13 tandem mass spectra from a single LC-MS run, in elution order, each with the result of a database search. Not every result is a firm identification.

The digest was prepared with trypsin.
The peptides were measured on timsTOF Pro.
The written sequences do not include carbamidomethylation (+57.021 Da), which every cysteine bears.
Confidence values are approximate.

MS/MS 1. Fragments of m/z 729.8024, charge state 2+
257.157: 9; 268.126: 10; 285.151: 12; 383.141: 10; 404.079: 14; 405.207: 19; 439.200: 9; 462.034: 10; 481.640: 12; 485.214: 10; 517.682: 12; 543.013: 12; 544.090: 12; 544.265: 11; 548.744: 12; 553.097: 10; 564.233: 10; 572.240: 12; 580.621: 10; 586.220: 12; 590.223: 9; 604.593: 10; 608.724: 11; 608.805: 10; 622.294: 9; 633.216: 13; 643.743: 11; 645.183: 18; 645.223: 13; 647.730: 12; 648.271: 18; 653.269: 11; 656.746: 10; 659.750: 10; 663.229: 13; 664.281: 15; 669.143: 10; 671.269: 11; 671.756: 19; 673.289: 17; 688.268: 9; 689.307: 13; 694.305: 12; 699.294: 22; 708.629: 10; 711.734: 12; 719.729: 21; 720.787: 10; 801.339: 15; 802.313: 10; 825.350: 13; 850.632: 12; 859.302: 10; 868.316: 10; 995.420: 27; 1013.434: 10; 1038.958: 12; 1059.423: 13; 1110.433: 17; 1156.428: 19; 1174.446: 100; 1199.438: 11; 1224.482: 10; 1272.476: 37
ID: NAVDGNSDSNYM(ox)R, 90%
Peak assignments: 257.157 a3; 268.126 b3-17; 285.151 b3; 439.200 b5-18; 485.214 y3; 622.294 y5-64; 720.787 prec-18^2; 995.420 y9-64; 1059.423 y9; 1156.428 y10-18; 1174.446 y10

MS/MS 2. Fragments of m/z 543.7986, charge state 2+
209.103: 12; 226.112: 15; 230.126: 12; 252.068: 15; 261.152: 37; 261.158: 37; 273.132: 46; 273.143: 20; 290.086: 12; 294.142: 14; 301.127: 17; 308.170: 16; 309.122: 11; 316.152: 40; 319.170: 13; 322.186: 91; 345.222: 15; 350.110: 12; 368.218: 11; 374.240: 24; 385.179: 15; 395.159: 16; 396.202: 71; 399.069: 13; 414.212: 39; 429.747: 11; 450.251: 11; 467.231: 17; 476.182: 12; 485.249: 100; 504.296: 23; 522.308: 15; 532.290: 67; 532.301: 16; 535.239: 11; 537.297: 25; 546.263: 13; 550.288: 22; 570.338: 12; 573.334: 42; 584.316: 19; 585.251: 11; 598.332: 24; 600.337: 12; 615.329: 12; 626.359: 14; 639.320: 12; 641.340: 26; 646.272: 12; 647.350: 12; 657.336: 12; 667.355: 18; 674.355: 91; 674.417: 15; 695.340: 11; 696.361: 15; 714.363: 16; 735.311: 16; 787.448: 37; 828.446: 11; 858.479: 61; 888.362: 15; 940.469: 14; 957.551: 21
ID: EVALHYLNK, 99%
Peak assignments: 261.158 y2; 322.186 internal ALH; 374.240 y3; 414.212 internal LHY; 429.747 y7^2; 485.249 internal ALHY; 532.290 b5-18; 537.297 y4; 550.288 b5; 657.336 y5-17; 674.355 y5; 695.340 b6-18; 787.448 y6; 858.479 y7; 957.551 y8

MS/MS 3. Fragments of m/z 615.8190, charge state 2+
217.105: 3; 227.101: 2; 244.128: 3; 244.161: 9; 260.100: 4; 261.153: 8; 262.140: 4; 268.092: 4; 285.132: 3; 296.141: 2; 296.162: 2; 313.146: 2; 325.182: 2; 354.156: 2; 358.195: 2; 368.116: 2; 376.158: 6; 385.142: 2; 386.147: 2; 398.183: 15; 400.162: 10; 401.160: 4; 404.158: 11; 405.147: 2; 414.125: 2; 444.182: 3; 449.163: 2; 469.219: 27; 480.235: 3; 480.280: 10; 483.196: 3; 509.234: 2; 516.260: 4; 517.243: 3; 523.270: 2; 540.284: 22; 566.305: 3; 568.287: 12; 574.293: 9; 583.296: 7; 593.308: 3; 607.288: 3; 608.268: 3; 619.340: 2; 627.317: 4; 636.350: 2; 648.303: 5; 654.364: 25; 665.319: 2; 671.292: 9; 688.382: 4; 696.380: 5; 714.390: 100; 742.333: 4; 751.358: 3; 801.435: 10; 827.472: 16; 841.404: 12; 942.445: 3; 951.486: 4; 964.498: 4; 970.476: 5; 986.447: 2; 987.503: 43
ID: SGVCIPHYAVK, 90%
Peak assignments: 244.128 b3; 386.147 b4-18; 398.183 internal PHY; 404.158 b4; 469.219 internal PHYA; 480.280 y4; 517.243 b5; 568.287 internal PHYAV; 714.390 y6; 751.358 b7; 827.472 y7; 970.476 y8-17; 987.503 y8

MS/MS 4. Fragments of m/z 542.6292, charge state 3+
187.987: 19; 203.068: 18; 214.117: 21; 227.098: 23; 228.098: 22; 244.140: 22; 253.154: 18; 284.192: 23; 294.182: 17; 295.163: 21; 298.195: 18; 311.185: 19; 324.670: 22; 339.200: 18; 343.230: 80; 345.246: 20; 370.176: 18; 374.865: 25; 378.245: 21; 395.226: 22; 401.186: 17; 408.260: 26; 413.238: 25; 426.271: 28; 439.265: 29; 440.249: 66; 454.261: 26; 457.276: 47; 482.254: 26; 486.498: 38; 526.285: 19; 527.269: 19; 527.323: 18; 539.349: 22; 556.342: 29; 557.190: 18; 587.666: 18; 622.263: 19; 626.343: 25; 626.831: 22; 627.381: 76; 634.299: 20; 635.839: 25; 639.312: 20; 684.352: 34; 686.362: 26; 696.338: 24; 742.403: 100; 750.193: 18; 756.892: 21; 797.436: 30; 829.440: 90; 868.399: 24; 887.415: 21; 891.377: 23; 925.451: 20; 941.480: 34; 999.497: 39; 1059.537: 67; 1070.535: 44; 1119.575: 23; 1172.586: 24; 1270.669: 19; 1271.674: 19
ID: LDKPITESDAVNPVK, 99%
Peak assignments: 203.068 internal SD; 214.117 internal VN; 339.200 b3-18; 343.230 y3; 426.271 a4; 439.265 y4-18; 440.249 y4-17; 454.261 b4; 457.276 y4; 556.342 y5; 627.381 y6; 742.403 y7; 756.892 y14^2; 797.436 b7; 829.440 y8; 999.497 b9; 1059.537 y10; 1070.535 b10

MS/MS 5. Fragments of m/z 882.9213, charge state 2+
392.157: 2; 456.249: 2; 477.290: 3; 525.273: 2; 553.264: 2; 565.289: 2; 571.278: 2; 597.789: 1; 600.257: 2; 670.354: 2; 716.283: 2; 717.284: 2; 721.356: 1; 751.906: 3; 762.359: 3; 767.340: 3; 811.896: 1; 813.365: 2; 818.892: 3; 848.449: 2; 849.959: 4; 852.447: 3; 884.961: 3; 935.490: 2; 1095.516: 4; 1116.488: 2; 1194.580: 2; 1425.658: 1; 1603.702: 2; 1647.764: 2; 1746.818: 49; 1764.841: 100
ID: QLVDDVCSKDETLSR, 90%
Peak assignments: 456.249 b4; 553.264 b5-18; 571.278 b5; 597.789 y10^2; 670.354 b6; 762.359 y13^2; 813.365 b7-17; 818.892 y14^2; 848.449 y7; 935.490 y8; 1095.516 y9; 1194.580 y10

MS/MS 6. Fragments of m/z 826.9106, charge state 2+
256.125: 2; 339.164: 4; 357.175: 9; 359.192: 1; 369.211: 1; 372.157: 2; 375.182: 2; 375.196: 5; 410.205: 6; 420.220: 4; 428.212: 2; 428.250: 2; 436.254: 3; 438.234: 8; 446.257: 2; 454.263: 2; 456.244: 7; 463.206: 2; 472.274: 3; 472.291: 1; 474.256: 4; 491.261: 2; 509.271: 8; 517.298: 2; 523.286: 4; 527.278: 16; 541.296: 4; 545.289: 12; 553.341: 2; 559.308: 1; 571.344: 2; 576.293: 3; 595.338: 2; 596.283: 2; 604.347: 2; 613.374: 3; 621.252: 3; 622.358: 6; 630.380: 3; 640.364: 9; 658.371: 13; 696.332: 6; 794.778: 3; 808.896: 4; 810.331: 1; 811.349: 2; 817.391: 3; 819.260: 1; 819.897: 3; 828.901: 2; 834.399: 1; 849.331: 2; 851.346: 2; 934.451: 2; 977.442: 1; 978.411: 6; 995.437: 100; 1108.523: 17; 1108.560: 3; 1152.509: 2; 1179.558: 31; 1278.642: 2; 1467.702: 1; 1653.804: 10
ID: SVSTVALPSDTGYNNK, 90%
Peak assignments: 256.125 b3-18; 357.175 b4-18; 359.192 internal STVA; 369.211 internal ALPS; 375.182 b4; 375.196 y3; 446.257 a5; 456.244 b5-18; 474.256 b5; 517.298 a6; 527.278 b6-18; 545.289 b6; 621.252 internal PSDTGY; 630.380 a7; 640.364 b7-18; 658.371 b7; 696.332 y6; 811.349 y7; 977.442 y9-18; 978.411 y9-17; 995.437 y9; 1108.523 y10; 1179.558 y11; 1278.642 y12

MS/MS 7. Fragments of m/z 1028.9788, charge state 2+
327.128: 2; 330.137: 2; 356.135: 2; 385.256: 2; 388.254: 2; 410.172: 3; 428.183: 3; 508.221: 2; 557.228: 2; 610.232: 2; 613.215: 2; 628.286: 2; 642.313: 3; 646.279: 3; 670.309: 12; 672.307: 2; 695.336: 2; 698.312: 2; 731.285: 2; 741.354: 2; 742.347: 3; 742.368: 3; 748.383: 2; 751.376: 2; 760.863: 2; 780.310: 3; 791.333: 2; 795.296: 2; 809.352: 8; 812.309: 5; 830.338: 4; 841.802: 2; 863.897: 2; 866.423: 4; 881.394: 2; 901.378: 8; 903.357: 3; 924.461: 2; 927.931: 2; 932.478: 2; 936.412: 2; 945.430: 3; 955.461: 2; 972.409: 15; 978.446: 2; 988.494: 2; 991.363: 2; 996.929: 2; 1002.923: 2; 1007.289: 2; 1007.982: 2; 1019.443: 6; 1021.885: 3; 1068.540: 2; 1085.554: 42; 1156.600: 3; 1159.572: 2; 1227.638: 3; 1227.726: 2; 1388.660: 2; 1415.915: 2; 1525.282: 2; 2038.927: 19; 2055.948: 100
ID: YYTELCAAPGNSDLNQLK, 99%
Peak assignments: 327.128 b2; 388.254 y3; 410.172 b3-18; 428.183 b3; 557.228 b4; 642.313 a5; 670.309 b5; 742.368 y14-17^2; 830.338 b6; 901.378 b7; 972.409 b8; 988.494 y9; 1068.540 y10-17; 1085.554 y10; 1156.600 y11; 1227.638 y12

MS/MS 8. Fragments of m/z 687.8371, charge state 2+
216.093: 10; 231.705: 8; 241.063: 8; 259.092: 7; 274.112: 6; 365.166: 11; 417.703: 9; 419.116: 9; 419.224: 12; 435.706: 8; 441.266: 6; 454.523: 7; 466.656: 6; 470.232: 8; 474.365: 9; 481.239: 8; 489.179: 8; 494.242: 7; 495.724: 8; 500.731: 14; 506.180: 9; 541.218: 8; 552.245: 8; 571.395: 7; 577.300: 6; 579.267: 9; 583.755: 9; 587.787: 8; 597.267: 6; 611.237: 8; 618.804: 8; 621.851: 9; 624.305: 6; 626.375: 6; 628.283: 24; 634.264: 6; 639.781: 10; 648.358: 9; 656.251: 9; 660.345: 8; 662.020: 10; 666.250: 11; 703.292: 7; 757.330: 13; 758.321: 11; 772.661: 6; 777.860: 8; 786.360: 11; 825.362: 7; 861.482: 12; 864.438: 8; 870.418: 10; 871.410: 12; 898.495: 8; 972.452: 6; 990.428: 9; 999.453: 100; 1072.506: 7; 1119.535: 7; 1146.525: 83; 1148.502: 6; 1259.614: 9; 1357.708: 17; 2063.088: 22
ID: (pyro)-QHLHEELEFLP, 99%
Peak assignments: 435.706 b7^2; 481.239 b4-18; 628.283 b5; 757.330 b6; 870.418 b7; 999.453 b8; 1146.525 b9; 1259.614 b10

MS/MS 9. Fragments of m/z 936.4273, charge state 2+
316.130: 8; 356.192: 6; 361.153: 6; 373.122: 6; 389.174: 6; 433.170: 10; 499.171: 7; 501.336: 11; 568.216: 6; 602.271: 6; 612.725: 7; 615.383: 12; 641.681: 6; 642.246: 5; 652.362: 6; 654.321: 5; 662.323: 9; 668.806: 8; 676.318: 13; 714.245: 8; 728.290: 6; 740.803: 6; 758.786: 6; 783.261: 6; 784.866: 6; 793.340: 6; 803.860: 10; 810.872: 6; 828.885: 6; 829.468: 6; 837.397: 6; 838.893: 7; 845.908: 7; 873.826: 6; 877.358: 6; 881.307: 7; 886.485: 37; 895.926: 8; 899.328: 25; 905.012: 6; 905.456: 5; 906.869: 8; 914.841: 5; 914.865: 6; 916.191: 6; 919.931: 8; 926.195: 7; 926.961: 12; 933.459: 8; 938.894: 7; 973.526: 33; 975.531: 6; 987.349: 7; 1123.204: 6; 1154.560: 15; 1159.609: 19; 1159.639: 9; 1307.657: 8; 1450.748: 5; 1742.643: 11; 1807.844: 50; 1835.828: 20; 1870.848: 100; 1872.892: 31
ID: TDSFDM(ox)WSGDVNQLIK, 90%
Peak assignments: 356.192 internal NQL; 433.170 b4-18; 501.336 y4; 615.383 y5; 784.866 y13^2; 829.468 y7; 881.307 b7-18; 886.485 y8; 899.328 b7; 973.526 y9; 1159.609 y10

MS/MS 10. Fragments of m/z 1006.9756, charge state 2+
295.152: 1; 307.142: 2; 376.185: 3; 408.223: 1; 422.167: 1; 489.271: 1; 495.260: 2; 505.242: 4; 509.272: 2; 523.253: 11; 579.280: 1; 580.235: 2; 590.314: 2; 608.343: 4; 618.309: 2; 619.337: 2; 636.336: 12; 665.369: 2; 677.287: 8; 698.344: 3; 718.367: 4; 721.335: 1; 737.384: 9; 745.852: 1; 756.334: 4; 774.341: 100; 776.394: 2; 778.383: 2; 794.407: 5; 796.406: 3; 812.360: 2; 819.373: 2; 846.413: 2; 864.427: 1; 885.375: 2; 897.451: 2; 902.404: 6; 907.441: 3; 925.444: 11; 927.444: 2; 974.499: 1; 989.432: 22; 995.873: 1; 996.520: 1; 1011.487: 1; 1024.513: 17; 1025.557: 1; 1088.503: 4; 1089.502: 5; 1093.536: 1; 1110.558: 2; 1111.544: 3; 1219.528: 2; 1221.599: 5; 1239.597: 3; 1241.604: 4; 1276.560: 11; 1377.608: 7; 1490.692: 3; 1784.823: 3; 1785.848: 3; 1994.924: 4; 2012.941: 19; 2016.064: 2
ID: EVFFLTGMVSQPPGTDCK, 99%
Peak assignments: 307.142 y2; 376.185 b3; 408.223 internal FFL; 422.167 y3; 495.260 a4; 505.242 b4-18; 509.272 internal FFLT; 523.253 b4; 580.235 y5; 608.343 a5; 636.336 b5; 677.287 y6; 737.384 b6; 745.852 y14^2; 756.334 y7-18; 774.341 y7; 776.394 b7-18; 794.407 b7; 885.375 y8-17; 897.451 a8; 902.404 y8; 907.441 b8-18; 925.444 b8; 989.432 y9; 996.520 a9; 1024.513 b9; 1088.503 y10; 1089.502 y10 M+1; 1093.536 b10-18; 1111.544 b10; 1219.528 y11; 1221.599 b11-18; 1239.597 b11; 1276.560 y12; 1377.608 y13; 1490.692 y14; 1784.823 y16; 2012.941 prec

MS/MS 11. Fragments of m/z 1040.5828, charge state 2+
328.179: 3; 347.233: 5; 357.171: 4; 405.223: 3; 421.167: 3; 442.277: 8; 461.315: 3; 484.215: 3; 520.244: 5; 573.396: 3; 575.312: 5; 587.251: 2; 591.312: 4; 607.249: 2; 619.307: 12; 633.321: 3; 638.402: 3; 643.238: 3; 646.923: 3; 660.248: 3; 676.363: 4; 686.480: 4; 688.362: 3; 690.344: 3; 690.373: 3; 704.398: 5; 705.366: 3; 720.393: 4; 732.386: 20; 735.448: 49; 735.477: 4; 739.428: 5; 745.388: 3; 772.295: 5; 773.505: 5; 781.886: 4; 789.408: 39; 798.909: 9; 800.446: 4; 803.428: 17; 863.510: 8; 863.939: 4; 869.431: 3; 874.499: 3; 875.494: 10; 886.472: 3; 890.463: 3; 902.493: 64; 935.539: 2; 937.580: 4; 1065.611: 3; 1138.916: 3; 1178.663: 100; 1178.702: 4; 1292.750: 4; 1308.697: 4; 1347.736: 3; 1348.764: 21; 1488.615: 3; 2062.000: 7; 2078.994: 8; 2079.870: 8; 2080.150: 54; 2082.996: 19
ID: VVEQYLGIPFAQPPVGPLR, 90%
Peak assignments: 421.167 internal EQY; 442.277 y4; 591.312 a5; 619.307 b5; 638.402 y6; 704.398 a6; 732.386 b6; 735.448 y7; 789.408 b7; 863.510 y8; 874.499 a8; 902.493 b8; 1178.663 y11; 1348.764 y13; 2080.150 prec

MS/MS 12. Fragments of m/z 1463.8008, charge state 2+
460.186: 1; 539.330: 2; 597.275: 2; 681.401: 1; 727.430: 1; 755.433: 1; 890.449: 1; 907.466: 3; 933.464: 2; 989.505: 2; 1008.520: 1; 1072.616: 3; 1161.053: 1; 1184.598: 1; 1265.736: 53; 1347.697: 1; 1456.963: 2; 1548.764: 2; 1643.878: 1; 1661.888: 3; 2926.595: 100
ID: YSGTSVQALVVEVNTIPPPPPVAAPGPLR, 60%
Peak assignments: 539.330 y5; 681.401 y7; 907.466 b9; 989.505 b10-17; 1265.736 y13; 1548.764 b15; 1643.878 b16-18; 1661.888 b16; 2926.595 prec

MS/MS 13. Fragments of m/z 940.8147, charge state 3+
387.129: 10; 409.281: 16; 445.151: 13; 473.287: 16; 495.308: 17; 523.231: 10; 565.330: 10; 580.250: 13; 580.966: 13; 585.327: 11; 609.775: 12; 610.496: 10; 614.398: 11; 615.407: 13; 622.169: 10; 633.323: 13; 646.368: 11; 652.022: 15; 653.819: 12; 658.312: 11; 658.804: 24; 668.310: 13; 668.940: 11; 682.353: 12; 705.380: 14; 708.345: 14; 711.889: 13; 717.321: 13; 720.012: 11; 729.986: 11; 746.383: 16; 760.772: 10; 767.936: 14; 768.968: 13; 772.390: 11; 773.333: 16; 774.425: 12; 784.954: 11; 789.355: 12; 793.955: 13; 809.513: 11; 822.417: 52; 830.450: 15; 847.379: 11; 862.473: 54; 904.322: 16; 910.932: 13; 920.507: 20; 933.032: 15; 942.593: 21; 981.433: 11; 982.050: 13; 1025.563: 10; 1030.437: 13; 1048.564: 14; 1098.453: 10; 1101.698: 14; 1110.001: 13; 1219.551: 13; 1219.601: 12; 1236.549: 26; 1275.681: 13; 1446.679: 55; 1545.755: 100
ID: LPCSYTTSAPASPIVVQWFIEVAGAR, 90%
Peak assignments: 409.281 internal PIVV; 473.287 y5; 565.330 internal PASPIV; 862.473 y8; 920.507 y17^2; 981.433 b9; 1048.564 y9; 1236.549 b12; 1275.681 y11; 1446.679 b14; 1545.755 b15